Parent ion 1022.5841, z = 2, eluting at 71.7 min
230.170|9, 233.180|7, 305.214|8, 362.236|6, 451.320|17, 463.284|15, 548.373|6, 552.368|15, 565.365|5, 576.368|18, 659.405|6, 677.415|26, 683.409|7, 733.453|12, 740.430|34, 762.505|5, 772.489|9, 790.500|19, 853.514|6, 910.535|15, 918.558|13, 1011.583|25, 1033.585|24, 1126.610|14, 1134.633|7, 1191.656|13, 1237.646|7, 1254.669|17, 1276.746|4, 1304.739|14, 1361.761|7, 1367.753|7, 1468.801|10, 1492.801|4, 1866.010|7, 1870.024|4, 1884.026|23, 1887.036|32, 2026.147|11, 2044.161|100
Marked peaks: y1 = 451.32, y2 = 552.37, y3 = 683.41, y4 = 740.43, y5 = 853.51, y6 = 910.54, y7 = 1011.58, y8 = 1126.61, y9 = 1254.67, y10 = 1367.75, y11 = 1468.80, b1 = 362.24, b2 = 463.28, b3 = 576.37, b4 = 677.42, b5 = 790.50, b6 = 918.56, b7 = 1033.59, b8 = 1134.63, b9 = 1191.66, b10 = 1304.74, b11 = 1361.76, b12 = 1492.80, y9-NH3 = 1237.65, b4-H2O = 659.41, b5-H2O = 772.49, a3 = 548.37, a5 = 762.51, a10 = 1276.75, parent = 2044.16, whole tag = 305.21
Sequences that fit:
1. [TMTpro]-GTITIQDTGIGMTK[TMTpro]: 99%
PTMs: a TMTpro tag on the N-terminus and a TMTpro tag on K14 | Formula: C76[13C]14H156N18[15N]4O28S | Monoisotopic mass: 2043.1531 Da | Error: +0.3 ppm | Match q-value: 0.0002 | Protein's organism: Rattus norvegicus | Precursor neutral mass: 2043.154 Da | Residues the ladder does not order: none

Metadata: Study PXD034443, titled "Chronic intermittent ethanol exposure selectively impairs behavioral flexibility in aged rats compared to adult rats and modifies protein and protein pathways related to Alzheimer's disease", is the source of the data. Source species: Rattus norvegicus. The sample: material: hippocampus; time: aged (70 weeks old at start); tmt mix: ethanol gavage and water gavage rats; fraction: 8. The enzyme used for digestion was trypsin. Measured on Q Exactive HF.